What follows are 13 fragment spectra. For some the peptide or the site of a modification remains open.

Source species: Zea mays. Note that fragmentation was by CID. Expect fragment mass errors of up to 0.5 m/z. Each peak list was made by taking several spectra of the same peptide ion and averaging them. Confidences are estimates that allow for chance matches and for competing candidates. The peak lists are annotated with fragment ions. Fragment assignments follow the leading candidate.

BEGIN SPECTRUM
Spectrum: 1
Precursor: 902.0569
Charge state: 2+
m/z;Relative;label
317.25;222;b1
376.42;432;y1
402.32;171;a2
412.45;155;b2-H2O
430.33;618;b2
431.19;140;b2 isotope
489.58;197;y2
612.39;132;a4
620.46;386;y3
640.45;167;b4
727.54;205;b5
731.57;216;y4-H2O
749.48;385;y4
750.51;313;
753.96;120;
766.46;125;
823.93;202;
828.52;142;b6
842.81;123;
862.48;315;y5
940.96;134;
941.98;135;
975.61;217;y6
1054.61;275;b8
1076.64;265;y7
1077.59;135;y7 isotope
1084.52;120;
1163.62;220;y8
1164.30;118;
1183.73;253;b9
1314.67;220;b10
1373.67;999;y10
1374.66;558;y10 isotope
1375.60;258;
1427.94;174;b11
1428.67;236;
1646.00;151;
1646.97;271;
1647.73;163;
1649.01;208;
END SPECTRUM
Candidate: [TMT6plex]-SLPLSTLIEMLK[TMT6plex] [99%]
Calculated mass: 1802.0993 Da

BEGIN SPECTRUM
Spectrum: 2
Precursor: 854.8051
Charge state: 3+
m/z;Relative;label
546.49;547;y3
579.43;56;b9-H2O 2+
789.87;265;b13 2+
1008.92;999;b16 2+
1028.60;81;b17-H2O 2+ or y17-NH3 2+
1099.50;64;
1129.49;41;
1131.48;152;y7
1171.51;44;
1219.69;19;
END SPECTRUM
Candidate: [TMT6plex]-FLIGDIEASQGAFQYFGLK[TMT6plex] [60%]

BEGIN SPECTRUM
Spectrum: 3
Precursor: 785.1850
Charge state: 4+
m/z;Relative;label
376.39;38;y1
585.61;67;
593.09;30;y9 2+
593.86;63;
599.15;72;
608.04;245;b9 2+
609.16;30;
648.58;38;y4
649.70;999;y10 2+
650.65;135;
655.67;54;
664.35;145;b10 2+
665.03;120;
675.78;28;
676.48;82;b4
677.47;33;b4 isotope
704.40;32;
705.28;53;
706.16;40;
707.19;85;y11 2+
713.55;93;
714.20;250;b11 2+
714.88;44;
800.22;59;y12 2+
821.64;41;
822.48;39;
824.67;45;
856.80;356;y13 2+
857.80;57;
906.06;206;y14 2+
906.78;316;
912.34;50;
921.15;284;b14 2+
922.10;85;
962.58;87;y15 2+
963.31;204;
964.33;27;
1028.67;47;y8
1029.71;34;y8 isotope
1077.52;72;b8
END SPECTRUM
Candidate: [TMT6plex]-MVTDGTENHLVLWDLRPLGLTGNK[TMT6plex] [99%]
Calculated mass: 3136.7109 Da

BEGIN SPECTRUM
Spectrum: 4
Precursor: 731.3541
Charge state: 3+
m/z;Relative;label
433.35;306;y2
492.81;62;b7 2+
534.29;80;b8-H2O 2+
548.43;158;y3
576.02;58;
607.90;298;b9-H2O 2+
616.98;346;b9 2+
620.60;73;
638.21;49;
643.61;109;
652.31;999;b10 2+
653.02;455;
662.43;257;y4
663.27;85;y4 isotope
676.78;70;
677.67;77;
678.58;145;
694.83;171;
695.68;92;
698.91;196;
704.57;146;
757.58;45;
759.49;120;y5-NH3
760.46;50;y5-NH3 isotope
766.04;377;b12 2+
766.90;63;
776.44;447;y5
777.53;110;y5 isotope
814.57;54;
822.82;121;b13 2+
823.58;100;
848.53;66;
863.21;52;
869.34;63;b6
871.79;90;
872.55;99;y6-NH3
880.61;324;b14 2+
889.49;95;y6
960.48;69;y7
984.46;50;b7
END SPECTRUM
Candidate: [TMT6plex]-HIGGC[Carbamidomethyl]DDTM[Oxidation]ALNNDGK[TMT6plex] [99%]
Calculated mass: 2191.0403 Da

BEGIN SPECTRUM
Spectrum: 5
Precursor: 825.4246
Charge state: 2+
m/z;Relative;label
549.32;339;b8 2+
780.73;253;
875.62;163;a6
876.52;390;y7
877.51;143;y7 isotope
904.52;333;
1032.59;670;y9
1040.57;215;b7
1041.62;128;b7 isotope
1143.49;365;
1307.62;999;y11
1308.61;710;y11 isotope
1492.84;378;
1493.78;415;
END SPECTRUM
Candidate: [TMT6plex]-IFQGVEHGFAC[Carbamidomethyl]R [90%]
Calculated mass: 1648.8347 Da

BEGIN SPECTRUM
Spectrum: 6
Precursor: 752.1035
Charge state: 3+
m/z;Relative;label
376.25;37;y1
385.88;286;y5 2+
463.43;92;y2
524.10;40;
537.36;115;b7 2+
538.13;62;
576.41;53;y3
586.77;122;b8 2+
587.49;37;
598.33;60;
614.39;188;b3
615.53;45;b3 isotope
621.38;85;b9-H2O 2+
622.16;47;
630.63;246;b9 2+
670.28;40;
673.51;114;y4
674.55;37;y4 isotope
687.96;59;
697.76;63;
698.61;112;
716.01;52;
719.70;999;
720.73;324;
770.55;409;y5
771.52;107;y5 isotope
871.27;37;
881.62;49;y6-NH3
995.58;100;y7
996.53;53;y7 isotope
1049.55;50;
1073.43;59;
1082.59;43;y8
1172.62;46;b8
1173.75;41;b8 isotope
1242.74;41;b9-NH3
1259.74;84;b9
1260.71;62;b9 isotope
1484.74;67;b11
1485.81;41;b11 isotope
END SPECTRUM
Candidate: [TMT6plex]-IRDPSFQVSPQPPLSK[TMT6plex] [99%]
Calculated mass: 2253.2887 Da

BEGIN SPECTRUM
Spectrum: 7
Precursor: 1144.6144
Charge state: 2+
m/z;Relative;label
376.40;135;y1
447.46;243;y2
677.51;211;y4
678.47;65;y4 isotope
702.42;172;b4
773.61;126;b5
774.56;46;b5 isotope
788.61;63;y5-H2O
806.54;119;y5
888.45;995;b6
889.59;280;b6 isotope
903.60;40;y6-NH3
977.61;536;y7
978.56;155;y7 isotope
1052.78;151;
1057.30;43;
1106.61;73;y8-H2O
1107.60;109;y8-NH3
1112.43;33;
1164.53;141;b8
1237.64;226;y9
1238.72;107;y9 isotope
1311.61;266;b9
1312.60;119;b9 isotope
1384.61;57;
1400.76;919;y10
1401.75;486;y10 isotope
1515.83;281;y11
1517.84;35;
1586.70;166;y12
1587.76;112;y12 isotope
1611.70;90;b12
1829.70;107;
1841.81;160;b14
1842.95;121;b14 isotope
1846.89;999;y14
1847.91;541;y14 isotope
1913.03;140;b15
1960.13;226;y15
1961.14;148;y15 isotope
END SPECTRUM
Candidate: [TMT6plex]-VLPYADYIFGNETEAK[TMT6plex] [99%]
Calculated mass: 2287.2142 Da

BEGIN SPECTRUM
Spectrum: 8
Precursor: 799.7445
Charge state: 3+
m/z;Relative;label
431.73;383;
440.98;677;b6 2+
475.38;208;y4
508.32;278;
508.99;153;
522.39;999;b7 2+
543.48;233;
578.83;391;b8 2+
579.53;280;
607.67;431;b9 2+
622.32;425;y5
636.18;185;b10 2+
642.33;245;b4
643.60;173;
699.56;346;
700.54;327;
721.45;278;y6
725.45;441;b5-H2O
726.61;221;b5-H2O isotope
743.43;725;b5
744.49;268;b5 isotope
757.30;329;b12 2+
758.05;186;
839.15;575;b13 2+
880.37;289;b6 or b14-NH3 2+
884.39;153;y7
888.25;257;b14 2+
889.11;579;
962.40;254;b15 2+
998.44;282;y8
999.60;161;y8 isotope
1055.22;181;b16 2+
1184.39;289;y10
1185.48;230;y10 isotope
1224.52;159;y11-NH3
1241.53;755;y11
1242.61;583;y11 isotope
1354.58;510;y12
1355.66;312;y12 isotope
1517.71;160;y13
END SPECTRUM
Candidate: [TMT6plex]-ALEVTHYLGGENYVFWGGR [99%]
Calculated mass: 2396.2116 Da

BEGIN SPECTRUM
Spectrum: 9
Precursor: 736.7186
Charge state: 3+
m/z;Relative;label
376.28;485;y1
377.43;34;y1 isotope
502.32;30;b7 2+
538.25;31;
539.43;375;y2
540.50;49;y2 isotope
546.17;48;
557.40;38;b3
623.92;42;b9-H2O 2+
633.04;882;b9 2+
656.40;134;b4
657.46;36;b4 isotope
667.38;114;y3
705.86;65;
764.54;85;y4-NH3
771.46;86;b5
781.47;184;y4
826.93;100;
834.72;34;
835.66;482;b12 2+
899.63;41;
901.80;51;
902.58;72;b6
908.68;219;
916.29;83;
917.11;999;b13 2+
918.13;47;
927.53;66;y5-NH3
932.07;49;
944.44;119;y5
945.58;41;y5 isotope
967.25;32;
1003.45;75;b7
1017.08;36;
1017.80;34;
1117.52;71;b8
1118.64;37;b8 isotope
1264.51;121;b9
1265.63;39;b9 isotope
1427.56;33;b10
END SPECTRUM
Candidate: [TMT6plex]-DLVVDMTNFYNQYK[TMT6plex] [99%]
Calculated mass: 2207.1338 Da

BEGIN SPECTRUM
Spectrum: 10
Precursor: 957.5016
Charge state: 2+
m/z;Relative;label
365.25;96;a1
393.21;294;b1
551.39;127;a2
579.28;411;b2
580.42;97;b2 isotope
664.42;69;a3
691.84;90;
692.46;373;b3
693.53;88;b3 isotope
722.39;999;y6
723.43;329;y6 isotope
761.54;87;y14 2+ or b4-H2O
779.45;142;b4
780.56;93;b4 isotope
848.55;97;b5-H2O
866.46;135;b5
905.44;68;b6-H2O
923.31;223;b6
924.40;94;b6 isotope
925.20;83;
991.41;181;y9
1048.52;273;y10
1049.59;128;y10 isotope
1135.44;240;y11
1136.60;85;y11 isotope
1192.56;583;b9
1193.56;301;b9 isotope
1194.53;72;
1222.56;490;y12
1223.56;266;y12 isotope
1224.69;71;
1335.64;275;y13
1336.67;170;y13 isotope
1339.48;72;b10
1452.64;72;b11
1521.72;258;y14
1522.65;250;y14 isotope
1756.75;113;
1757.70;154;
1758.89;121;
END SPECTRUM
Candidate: [TMT6plex]-YWLSSGPGDFLLSSR [99%]
Calculated mass: 1912.9886 Da

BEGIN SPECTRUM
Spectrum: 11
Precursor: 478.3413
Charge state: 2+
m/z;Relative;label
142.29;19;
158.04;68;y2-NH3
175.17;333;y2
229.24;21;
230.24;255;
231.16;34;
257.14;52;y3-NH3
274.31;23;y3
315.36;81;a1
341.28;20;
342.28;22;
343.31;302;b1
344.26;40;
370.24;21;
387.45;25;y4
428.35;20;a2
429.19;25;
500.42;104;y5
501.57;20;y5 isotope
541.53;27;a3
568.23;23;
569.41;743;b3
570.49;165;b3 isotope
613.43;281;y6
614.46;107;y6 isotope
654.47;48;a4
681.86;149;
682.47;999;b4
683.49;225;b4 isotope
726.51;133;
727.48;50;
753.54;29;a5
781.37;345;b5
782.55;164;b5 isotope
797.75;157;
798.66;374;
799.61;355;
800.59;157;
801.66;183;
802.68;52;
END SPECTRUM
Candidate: [TMT6plex]-LLLLVGV [99%]
Calculated mass: 954.6680 Da

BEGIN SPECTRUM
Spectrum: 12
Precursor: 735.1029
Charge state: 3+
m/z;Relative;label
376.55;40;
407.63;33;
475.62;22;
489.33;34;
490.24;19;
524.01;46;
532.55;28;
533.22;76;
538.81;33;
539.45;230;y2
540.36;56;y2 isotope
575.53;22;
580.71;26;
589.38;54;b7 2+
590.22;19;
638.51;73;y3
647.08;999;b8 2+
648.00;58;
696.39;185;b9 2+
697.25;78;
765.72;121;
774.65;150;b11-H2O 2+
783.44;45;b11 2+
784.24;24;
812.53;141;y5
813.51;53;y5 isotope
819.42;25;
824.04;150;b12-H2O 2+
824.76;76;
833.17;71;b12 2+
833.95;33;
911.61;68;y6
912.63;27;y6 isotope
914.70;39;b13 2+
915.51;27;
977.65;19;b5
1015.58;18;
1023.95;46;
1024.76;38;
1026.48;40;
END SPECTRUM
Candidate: [TMT6plex]-K[TMT6plex]GGLYSLDVSSVYK[TMT6plex] [99%]
Calculated mass: 2202.2869 Da

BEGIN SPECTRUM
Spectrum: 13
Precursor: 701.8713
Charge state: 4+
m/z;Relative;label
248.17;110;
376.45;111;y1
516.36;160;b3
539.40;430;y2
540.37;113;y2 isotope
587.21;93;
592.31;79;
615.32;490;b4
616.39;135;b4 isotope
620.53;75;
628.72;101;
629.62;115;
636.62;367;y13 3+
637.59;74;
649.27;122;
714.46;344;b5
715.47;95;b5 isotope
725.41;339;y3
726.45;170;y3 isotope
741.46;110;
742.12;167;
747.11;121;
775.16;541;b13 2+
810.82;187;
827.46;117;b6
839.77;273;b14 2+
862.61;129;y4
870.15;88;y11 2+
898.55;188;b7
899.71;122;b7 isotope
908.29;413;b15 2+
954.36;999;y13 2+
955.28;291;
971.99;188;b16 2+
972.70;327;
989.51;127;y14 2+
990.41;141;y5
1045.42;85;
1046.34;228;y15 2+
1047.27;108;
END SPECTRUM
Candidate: [TMT6plex]-DGNVVLAPANPRDEHQHWYK[TMT6plex] [99%]
Calculated mass: 2803.4560 Da